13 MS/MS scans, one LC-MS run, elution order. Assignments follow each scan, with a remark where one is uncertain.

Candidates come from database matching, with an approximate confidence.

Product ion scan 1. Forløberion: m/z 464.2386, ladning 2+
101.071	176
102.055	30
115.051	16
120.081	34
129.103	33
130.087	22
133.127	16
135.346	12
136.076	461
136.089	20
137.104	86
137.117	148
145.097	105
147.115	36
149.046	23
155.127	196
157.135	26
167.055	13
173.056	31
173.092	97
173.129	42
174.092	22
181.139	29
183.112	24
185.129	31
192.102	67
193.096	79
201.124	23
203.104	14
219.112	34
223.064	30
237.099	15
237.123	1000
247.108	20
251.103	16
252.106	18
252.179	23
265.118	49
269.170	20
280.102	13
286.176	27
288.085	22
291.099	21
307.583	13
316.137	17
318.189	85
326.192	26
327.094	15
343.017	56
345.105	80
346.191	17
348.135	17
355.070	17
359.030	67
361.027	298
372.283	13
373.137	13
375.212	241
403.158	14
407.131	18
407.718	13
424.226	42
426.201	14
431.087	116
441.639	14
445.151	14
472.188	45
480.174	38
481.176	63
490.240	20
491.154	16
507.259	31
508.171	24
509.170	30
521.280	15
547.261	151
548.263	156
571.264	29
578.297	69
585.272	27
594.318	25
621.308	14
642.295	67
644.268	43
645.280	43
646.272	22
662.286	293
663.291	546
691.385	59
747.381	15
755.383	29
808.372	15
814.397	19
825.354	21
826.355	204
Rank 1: TALAM[+15.9949]GADR[+6.0201]
Match confidence: 0.40
Fragment matches:
- 145.097: a2
- 173.092: b2
- 578.297: y6-CH4SO
- 642.295: y6
- 691.385: y7-CH4SO
- 424.226: y4
- 507.259: y5-CH4SO
- 571.264: y5
- 181.139: y1
- 755.383: y7
- 286.176: b3

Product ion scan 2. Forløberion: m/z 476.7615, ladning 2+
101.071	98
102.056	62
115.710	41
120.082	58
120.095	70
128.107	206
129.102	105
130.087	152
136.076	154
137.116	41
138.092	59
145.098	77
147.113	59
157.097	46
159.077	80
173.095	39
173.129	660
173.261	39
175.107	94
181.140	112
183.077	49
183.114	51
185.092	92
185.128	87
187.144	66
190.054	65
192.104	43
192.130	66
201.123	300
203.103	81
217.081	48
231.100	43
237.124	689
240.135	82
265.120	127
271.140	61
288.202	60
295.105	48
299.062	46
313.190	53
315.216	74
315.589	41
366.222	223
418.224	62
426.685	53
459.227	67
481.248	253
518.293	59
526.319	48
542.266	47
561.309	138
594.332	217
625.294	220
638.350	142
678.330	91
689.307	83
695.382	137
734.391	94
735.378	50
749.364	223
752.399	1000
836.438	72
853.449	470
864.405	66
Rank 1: VTGTLDANR[+6.0201]
Match confidence: 0.99
Molecular formula: C32[13C]6H67N13O15 | Monoisotopic mass: 951.5081 Da | Protein's organism: Homo sapiens | Order taken from the database: A7-N8
Fragment matches:
- 752.399: y7
- 173.129: a2
- 853.449: y8
- 201.123: b2
- 481.248: y4
- 366.222: y3
- 594.332: y5
- 695.382: y6
- 181.140: y1
- 734.391: y7-H2O
- 240.135: b3-H2O
- 159.077: TG internal
- 418.224: y8-H2O 2+
- 183.114: b2-H2O
- 735.378: y7-NH3

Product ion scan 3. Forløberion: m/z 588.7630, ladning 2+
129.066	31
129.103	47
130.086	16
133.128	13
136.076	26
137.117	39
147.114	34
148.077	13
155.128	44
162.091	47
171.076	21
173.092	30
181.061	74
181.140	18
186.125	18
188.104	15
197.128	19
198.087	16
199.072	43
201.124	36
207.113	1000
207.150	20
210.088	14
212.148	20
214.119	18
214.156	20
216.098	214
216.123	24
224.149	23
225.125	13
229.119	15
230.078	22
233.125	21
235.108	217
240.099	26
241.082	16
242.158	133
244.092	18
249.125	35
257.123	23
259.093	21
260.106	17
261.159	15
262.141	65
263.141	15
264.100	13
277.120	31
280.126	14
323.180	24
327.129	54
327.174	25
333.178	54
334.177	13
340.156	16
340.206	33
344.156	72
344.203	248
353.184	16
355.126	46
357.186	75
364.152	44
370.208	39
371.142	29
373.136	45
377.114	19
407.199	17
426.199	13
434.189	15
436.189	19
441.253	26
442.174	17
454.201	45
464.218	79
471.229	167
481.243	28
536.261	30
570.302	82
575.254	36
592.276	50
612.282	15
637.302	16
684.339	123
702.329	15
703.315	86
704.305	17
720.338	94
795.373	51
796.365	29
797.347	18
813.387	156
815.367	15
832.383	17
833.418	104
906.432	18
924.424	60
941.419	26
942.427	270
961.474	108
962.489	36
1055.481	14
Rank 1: SFEENVNDSK[+8.0142]
Match confidence: 0.90
Molecular formula: C42[13C]6H73N11[15N]2O21 | Monoisotopic mass: 1175.5186 Da | Protein's organism: Homo sapiens | Order taken from the database: S1-F2
Fragment matches:
- 207.113: a2
- 942.427: y8
- 235.108: b2
- 216.098: EN-CO internal
- 471.229: y4
- 813.387: y7
- 242.158: y2
- 684.339: y6
- 570.302: y5
- 357.186: y3
- 924.424: y8-H2O
- 795.373: y7-H2O
- 355.126: EEN-H2O internal
- 454.201: y4-NH3
- 373.136: EEN internal
- 155.128: y1
- 364.152: b3
- 137.117: y1-H2O
- 249.125: FE-CO internal
- 277.120: FE internal
- 796.365: y7-NH3
- 224.149: y2-H2O
- 230.078: ND internal
- 259.093: EE internal
- 244.092: EN internal
- 214.119: NV internal
- 186.125: NV-CO internal
- 407.199: y7 2+
- 340.156: y3-NH3
- 241.082: EE-H2O internal

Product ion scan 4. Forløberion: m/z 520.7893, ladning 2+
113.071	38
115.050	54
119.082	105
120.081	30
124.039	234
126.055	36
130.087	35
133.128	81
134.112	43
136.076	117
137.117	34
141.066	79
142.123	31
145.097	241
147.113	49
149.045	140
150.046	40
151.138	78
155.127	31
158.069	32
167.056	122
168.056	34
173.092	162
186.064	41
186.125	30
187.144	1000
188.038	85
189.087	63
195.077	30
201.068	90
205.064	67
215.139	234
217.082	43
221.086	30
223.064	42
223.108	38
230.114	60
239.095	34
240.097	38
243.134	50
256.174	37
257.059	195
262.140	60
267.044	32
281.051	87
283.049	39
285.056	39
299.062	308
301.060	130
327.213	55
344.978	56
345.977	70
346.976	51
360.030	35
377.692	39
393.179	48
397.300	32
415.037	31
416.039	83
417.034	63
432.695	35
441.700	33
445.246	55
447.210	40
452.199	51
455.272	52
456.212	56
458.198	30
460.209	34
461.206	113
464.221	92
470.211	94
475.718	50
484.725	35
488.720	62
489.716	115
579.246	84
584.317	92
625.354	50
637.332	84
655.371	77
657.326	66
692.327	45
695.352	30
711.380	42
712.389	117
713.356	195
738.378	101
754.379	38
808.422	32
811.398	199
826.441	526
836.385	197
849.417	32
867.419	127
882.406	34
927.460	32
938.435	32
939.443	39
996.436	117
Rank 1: TIIEEQATK[+8.0142]
Match confidence: 0.99
Molecular formula: C38[13C]6H77N9[15N]2O17 | Monoisotopic mass: 1039.5641 Da | Protein's organism: Homo sapiens | Order taken from the database: T1-I2
Fragment matches:
- 187.144: a2
- 826.441: y7
- 215.139: b2
- 713.356: y6
- 584.317: y5
- 327.213: y3
- 455.272: y4
- 256.174: y2
- 137.117: y1-H2O
- 155.127: y1
- 695.352: y6-H2O

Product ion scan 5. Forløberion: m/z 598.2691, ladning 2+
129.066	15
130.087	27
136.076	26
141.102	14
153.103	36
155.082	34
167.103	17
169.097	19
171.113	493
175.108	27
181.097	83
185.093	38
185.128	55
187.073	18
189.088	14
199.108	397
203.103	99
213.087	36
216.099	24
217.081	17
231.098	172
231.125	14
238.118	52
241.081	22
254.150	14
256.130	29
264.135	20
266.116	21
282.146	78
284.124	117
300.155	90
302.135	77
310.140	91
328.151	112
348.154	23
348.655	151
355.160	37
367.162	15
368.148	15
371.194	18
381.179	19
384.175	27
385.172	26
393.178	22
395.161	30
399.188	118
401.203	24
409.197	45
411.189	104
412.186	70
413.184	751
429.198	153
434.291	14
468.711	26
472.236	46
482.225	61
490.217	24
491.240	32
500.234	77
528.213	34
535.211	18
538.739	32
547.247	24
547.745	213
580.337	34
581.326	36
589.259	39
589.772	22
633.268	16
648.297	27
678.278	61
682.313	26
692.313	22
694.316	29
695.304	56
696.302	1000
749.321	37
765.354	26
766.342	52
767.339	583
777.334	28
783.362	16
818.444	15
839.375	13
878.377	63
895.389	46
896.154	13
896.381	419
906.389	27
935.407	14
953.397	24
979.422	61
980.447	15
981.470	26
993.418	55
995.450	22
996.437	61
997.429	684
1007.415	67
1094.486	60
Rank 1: TPTEAPADC[+125.0477]R[+10.0083]
Match confidence: 0.90
Protein's organism: Homo sapiens
Fragment matches:
- 696.302: y5
- 413.184: y2
- 997.429: y8
- 767.339: y6
- 171.113: a2
- 896.381: y7
- 199.108: b2
- 547.745: y9 2+
- 231.098: TE internal
- 429.198: b4
- 348.655: y5 2+
- 399.188: PTEA internal
- 284.124: PAD internal
- 328.151: PTE internal
- 411.189: b4-H2O
- 203.103: TE-CO internal
- 310.140: PTE-H2O internal
- 300.155: b3
- 181.097: b2-H2O
- 282.146: b3-H2O
- 302.135: TEA internal
- 500.234: b5
- 878.377: y7-H2O
- 482.225: b5-H2O
- 979.422: y8-H2O
- 1094.486: y9
- 185.128: y1
- 589.259: parent-H2O 2+
- 749.321: y6-H2O
- 355.160: APAD internal
- 213.087: TE-H2O internal
- 528.213: y3
- 538.739: y9-H2O 2+
- 384.175: y6 2+
- 490.217: y8-H2O 2+
- 401.203: a4
- 169.097: AP internal
- 187.073: AD internal
- 141.102: AP-CO internal

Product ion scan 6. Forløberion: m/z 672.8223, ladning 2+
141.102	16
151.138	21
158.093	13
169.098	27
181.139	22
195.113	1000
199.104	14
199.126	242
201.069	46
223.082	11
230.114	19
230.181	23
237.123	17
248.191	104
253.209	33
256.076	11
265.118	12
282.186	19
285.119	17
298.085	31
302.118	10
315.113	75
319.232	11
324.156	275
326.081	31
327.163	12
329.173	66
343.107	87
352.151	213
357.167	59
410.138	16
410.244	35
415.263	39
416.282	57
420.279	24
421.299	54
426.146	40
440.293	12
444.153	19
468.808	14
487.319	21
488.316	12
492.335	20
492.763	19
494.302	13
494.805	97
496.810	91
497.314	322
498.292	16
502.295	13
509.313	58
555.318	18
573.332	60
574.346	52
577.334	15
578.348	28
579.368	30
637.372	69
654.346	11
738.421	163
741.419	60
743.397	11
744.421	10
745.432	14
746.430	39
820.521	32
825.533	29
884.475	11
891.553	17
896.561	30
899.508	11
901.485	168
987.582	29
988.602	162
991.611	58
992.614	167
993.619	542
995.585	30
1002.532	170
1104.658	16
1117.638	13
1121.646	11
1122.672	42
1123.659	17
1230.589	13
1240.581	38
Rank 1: NC[+125.0477]TYTQVQTR[+6.0201]
Match confidence: 0.90
Fragment matches:
- 1002.532: y8
- 901.485: y7
- 738.421: y6
- 343.107: b2
- 315.113: a2
- 637.372: y5
- 509.313: y4
- 426.146: b3-H2O
- 410.244: y3
- 326.081: b2-NH3
- 181.139: y1
- 282.186: y2
- 492.763: y8-H2O 2+
- 444.153: b3
- 1230.589: y9

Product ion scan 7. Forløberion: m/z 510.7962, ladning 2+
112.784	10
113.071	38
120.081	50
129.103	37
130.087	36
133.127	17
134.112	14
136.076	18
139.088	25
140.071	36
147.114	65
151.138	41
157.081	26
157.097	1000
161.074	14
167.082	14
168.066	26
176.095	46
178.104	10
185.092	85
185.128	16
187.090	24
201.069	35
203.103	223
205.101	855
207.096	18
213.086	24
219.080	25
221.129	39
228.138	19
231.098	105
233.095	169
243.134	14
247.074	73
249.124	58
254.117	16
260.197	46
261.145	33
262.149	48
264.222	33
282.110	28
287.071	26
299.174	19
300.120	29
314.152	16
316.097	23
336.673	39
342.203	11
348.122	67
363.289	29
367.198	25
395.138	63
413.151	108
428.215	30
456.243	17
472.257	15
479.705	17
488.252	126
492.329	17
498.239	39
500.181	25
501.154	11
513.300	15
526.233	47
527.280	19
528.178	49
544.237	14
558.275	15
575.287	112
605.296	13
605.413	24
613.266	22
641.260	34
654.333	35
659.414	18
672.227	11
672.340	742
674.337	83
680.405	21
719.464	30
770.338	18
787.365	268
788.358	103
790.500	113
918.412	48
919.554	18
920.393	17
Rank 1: TEANLEVLK[+4.0251]
Match confidence: 0.90
Molecular formula: C44H73[2H]4N11O16 | Monoisotopic mass: 1019.5801 Da | Protein's organism: Homo sapiens | Order taken from the database: none
Fragment matches:
- 203.103: a2
- 790.500: y7
- 231.098: b2
- 151.138: y1
- 264.222: y2
- 719.464: y6
- 363.289: y3
- 213.086: b2-H2O
- 605.413: y5
- 919.554: y8
- 133.127: y1-H2O
- 492.329: y4
- 134.112: y1-NH3

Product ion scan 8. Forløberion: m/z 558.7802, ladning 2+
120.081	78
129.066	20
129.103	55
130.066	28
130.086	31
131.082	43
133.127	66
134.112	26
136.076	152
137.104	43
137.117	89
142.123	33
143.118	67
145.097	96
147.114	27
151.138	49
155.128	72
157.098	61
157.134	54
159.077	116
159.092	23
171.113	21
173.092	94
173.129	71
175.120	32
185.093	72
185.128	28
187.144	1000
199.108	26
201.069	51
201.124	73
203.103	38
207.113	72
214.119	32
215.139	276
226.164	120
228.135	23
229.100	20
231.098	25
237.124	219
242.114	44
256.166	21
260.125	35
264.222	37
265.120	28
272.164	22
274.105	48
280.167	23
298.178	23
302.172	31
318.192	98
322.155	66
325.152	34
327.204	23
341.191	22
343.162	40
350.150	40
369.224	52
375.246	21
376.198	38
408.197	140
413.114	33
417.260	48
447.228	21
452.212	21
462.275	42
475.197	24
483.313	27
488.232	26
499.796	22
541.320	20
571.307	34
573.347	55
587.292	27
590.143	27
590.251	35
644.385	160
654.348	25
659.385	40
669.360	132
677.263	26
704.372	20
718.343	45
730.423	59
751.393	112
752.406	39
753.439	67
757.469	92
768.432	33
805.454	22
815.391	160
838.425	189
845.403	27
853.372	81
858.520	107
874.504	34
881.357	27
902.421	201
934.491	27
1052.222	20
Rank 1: TISPMVM[+15.9949]DAK[+8.0142]
Match confidence: 0.85
Next best: TISPM[+15.9949]VMDAK[+8.0142] (0.10)
The doubt is over which residue is modified.
Molecular formula: C40[13C]6H81N9[15N]2O16S2 | Monoisotopic mass: 1115.5446 Da | Protein's organism: Homo sapiens | Order taken from the database: T1-I2
Fragment matches, taking the likeliest candidate:
- 187.144: a2
- 215.139: b2
- 902.421: y8
- 838.425: y8-CH4SO
- 815.391: y7
- 408.197: y7 2+
- 226.164: y2
- 751.393: y7-CH4SO
- 137.117: y1-H2O
- 155.128: y1
- 718.343: y6
- 376.198: y7-CH4SO 2+
- 302.172: b3
- 587.292: y5
- 488.232: y4
- 280.167: ISP-H2O internal
- 298.178: ISP internal
- 341.191: y3

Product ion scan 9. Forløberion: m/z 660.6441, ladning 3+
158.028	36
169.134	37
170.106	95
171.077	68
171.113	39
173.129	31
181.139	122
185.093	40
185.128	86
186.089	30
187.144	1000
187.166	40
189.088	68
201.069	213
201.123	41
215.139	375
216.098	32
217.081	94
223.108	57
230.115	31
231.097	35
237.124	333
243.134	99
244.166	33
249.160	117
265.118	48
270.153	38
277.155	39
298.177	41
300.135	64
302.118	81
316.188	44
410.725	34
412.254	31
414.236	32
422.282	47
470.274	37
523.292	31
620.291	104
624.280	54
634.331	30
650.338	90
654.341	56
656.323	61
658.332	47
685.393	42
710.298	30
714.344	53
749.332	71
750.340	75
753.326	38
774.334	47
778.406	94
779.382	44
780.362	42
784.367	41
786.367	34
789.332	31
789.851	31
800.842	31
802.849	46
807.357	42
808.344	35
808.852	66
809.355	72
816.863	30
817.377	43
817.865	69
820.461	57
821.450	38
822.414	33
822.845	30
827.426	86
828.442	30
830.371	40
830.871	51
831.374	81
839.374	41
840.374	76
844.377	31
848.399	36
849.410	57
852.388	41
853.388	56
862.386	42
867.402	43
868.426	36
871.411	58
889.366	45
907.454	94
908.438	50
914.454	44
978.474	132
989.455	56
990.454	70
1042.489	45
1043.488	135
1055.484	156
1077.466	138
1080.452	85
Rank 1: TDPSDSQTGLAEQC[+125.0477]AGIR[+6.0201]
Match confidence: 0.80
Fragment matches:
- 1055.484: b11-H2O
- 978.474: y8
- 181.139: y1
- 217.081: b2
- 778.406: y6
- 907.454: y7
- 650.338: y5
- 990.454: parent 2+
- 189.088: a2
- 422.282: y4
- 889.366: b9

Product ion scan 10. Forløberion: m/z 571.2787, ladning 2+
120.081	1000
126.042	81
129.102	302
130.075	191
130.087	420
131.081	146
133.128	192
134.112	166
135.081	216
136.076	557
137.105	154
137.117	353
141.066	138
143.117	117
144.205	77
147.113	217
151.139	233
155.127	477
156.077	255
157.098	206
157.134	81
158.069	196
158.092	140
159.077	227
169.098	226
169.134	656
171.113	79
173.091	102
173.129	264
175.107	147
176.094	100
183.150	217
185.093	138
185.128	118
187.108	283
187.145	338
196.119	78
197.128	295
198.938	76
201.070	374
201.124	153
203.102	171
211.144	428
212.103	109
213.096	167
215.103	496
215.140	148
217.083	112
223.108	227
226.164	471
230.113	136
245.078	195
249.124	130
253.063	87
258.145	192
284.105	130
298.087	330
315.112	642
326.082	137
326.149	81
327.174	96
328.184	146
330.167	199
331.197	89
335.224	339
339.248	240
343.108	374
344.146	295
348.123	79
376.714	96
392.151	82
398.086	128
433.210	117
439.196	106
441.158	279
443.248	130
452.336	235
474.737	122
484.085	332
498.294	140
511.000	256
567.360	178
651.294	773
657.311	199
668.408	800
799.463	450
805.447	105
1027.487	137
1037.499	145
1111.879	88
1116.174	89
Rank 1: NC[+125.0477]MTDLLAK[+8.0142]
Match confidence: 0.90
Protein's organism: Homo sapiens
Fragment matches:
- 668.408: y6
- 315.112: a2
- 155.127: y1
- 226.164: y2
- 343.108: b2
- 137.117: y1-H2O
- 339.248: y3
- 452.336: y4
- 567.360: y5
- 326.082: b2-NH3

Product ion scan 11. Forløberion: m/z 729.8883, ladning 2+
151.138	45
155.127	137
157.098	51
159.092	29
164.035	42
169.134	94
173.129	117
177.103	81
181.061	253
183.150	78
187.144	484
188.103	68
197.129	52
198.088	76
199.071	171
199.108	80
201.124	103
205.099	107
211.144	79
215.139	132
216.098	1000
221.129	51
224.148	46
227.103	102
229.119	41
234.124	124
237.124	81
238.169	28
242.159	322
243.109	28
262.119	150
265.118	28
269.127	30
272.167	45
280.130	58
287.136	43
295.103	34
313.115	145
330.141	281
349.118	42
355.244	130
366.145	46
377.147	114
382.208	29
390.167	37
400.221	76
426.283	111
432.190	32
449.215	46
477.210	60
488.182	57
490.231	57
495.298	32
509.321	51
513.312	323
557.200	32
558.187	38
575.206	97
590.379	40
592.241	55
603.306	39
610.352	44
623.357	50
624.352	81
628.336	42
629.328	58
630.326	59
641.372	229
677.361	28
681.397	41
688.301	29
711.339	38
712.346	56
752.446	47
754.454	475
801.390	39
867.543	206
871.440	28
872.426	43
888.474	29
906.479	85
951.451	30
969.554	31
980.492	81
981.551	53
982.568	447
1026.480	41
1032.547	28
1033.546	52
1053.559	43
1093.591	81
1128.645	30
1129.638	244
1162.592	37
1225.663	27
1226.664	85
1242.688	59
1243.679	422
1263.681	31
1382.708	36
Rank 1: SQNFDILQSAISK[+8.0142]
Match confidence: 0.99
Molecular formula: C57[13C]6H103N15[15N]2O22 | Monoisotopic mass: 1457.7606 Da | Protein's organism: Homo sapiens | Order taken from the database: S1-Q2
Fragment matches:
- 216.098: b2
- 754.454: y7
- 982.568: y9
- 1243.679: y11
- 513.312: y5
- 242.159: y2
- 330.141: b3
- 1129.638: y10
- 641.372: y6
- 867.543: y8
- 199.071: b2-NH3
- 262.119: NF internal
- 313.115: b3-NH3
- 155.127: y1
- 355.244: y3
- 234.124: NF-CO internal
- 173.129: IS-CO internal
- 377.147: NFD internal
- 426.283: y4
- 201.124: IS internal
- 575.206: b5-NH3
- 1226.664: y11-NH3
- 198.088: b2-H2O
- 400.221: LQSA internal
- 188.103: a2
- 477.210: b4
- 490.231: NFDI internal
- 592.241: b5
- 623.357: y6-H2O
- 224.148: y2-H2O
- 449.215: a4
- 287.136: QSA internal
- 229.119: DI internal
- 495.298: y5-H2O
- 269.127: QSA-H2O internal
- 688.301: b6-NH3
- 243.109: QN internal
- 677.361: y12-H2O 2+
- 1225.663: y11-H2O

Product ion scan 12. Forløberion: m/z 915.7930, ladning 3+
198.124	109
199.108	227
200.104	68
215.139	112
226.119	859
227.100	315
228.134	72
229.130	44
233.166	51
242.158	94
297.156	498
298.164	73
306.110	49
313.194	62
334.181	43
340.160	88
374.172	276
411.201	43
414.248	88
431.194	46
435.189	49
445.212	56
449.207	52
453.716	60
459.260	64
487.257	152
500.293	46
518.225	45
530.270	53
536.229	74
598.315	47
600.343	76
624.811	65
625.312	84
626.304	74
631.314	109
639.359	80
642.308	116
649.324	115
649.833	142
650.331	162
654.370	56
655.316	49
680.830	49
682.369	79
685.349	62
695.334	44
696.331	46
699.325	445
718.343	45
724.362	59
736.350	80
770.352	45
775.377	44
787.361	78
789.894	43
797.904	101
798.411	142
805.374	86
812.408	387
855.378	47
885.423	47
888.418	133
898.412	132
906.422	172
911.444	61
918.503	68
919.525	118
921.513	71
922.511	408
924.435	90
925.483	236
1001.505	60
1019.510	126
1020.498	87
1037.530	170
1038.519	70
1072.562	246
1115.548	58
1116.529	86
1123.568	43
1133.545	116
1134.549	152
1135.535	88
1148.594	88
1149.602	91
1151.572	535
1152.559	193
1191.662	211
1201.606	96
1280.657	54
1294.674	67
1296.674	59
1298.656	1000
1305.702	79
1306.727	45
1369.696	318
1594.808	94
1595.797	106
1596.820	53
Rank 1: TPSYSISSTLNPQAPEFILGC[+125.0477]TASK[+8.0142]
Match confidence: 0.90
Protein's organism: Homo sapiens
Fragment matches:
- 1298.656: y11
- 226.119: PQ internal
- 1151.572: b11
- 297.156: PQA internal
- 699.325: y6
- 812.408: y7
- 1369.696: y12
- 374.172: PEF internal
- 1072.562: y9
- 925.483: y8
- 199.108: b2
- 906.422: b9-H2O
- 1037.530: b10
- 650.331: y11 2+ M+1
- 487.257: PEFI internal
- 1134.549: b11-NH3
- 649.833: y11 2+
- 798.411: y14 2+ M+1
- 1019.510: b10-H2O
- 642.308: y5
- 1133.545: b11-H2O
- 649.324: b6
- 215.139: TL internal
- 631.314: b6-H2O
- 198.124: PQ-CO internal
- 797.904: y14 2+
- 1201.606: y10
- 242.158: y2
- 1594.808: y14
- 924.435: b9
- 340.160: NPQ internal
- 414.248: y4
- 805.374: b8-H2O
- 736.350: b7
- 600.343: PEFIL internal
- 536.229: b5
- 228.134: LN internal
- 200.104: QA internal
- 313.194: y3
- 685.349: y12 2+
- 445.212: APEF internal
- 1280.657: y11-H2O
- 449.207: b4
- 435.189: PSYS internal
- 431.194: b4-H2O
- 718.343: b7-H2O
- 518.225: b5-H2O
- 1123.568: a11
- 411.201: NPQA internal

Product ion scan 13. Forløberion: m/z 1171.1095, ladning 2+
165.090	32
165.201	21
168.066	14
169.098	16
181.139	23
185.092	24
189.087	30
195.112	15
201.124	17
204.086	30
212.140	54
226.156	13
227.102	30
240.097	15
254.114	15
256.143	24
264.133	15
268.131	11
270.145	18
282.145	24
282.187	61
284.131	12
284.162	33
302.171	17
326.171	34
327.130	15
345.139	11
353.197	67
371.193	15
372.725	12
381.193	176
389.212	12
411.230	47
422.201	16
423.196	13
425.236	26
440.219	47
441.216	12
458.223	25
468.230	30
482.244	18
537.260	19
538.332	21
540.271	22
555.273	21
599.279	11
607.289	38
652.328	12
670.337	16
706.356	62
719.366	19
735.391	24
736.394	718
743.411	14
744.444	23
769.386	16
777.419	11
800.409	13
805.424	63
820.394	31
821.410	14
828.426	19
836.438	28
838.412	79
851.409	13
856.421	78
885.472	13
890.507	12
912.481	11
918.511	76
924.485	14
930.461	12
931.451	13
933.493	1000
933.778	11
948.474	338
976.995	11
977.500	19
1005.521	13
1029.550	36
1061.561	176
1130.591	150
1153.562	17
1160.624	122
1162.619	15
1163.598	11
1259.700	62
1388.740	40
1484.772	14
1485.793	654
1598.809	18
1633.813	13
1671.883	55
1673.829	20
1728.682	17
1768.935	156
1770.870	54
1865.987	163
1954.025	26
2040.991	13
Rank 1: TSLSSPPWPEVVLPDPVEETR[+6.0201]
Match confidence: 0.99
Molecular formula: C99[13C]6H163N25O35 | Monoisotopic mass: 2340.1945 Da | Protein's organism: Homo sapiens | Order taken from the database: T1-S2, P14-D15, P16-V17
Fragment matches:
- 933.493: y16 2+
- 736.394: y6
- 1485.793: y13
- 948.474: y8
- 381.193: PPW internal
- 1061.561: y9
- 1865.987: y16
- 1768.935: y15
- 1160.624: y10
- 838.412: b8-H2O
- 856.421: b8
- 706.356: PPWPEV internal
- 1259.700: y11
- 282.187: y2
- 1671.883: y14
- 411.230: y3
- 1388.740: y12
- 607.289: PPWPE internal
- 326.171: PEV internal
- 284.162: b3-H2O
- 227.102: PE internal
- 189.087: b2
- 836.438: y14 2+
- 425.236: PEVV internal
- 458.223: b5-H2O
- 282.145: SPP internal
- 185.092: SP internal
- 181.139: y1
- 540.271: y4
- 555.273: b6-H2O
- 828.426: a8
- 719.366: y6-NH3
- 201.124: SL internal
- 302.171: b3
- 670.337: b7
- 371.193: b4-H2O
- 264.133: SPP-H2O internal
- 195.112: PP internal
- 924.485: y16-H2O 2+
- 931.451: y8-NH3
- 652.328: b7-H2O
- 930.461: y8-H2O

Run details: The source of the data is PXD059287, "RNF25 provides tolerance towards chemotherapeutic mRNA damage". Taxon: Homo sapiens. SILAC HAP1 lysates (RIPA, 500 mM NaCl, sonication) pooled 1:1:1, acetone precipitated, trypsin digested; diGly antibody or TiO2 enrichment, SCX fractionation, StageTips; nanoLC C18 55 cm, DDA top15 HCD on Orbitrap. The sample: strain: HAP1; material: cells; dose: 5 µM; time: 4 hours; extract: diGly (ubiquitin remnant) peptide enrichment. The proteins were cleaved with trypsin. Setup: Q Exactive Plus, HCD.